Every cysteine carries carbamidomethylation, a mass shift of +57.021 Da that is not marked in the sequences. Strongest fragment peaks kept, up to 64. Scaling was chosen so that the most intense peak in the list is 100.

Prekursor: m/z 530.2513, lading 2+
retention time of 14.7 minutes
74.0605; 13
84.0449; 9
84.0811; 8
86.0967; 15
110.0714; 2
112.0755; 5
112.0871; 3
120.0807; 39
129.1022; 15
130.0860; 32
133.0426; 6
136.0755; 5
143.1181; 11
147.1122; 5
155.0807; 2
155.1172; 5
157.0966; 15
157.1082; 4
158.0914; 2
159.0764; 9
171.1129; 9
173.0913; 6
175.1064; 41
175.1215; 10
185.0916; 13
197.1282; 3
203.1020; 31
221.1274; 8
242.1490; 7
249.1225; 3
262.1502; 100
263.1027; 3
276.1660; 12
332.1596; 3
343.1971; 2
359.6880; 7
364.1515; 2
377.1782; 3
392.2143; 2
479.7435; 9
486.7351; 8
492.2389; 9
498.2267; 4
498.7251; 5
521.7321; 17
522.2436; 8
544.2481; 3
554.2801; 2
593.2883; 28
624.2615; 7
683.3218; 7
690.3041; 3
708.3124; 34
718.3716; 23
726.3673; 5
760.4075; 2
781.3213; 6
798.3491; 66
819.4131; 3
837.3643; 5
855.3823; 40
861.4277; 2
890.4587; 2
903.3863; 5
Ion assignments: 84.0449 -> imm E-H2O, 112.0871 -> imm R-NH3, 157.1082 -> y_1-H2O, 158.0914 -> y_1-NH3, 175.1215 -> y_1, 262.1502 -> y_2, 377.1782 -> y_3, 521.7321 -> parent-NH3++, 554.2801 -> b_5, 683.3218 -> b_6, 781.3213 -> b_7-NH3, 798.3491 -> b_7, 903.3863 -> y_8
Proposed peptides: {"RGGPWEDSR": 0.99}
Explained intensity: 30%
Bonds covered: 5 of 8
Protein match: RRM domain-containing protein (NEZAVI_LOCUS13566, A0A9P0HPG4)
Residues: 272-280
Precursor neutral mass: 1058.488 Da

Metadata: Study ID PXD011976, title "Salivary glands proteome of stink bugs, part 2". The sample originates from Nezara viridula. Recorded for this sample: material: salivary glands; sex and stage: mature female; extract: soluble protein extract, trypsin digest. Proteolytic enzyme: trypsin. The instrument used was Q Exactive Plus.